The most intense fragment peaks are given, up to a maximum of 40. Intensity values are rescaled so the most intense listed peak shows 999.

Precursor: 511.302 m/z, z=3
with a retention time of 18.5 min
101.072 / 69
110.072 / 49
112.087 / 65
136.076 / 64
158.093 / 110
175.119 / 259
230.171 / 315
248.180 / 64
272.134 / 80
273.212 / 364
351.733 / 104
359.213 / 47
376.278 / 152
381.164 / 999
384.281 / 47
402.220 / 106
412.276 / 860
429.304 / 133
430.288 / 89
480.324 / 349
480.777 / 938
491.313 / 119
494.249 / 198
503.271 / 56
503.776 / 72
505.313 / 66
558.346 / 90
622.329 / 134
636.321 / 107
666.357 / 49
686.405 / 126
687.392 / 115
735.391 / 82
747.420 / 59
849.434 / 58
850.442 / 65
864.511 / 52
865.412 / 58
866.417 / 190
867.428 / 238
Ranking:
  (+229.16)-TVQQVNQEK(+229.16) (very strong, 99%)
Modified residues: a TMT 6/10/11-plex tag on the N-terminus and a TMT 6/10/11-plex tag on K9; Bonds covered: 6 of 8; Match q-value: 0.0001; Taxon: Rattus norvegicus; Measured neutral mass: 1530.884 Da
Peak labels: b2-H2O+ (412.276), cleaved tag (230.171), y1+ (376.278), b4+ (686.405), b3+ (558.346), b2+ (430.288), immonium Q (101.072), y2+ (505.313), y4+ (747.420)
Probable second peptide in the scan: (+229.16)-GDSFVGGR (2+, m/z 512.28): y1+ (175.119), b2+ (402.220), y6+ (622.329), b4+ (636.321), b5+ (735.391), b7+ (849.434)

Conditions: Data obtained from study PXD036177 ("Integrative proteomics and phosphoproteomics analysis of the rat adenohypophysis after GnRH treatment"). The sample was sourced from Rattus norvegicus. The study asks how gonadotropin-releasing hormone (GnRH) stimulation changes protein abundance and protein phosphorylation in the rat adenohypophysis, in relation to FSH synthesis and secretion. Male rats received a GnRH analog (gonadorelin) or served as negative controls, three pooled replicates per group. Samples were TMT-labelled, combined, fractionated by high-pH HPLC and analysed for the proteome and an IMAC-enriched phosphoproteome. The digesting enzyme was trypsin. Acquisition: HCD on Q Exactive HF.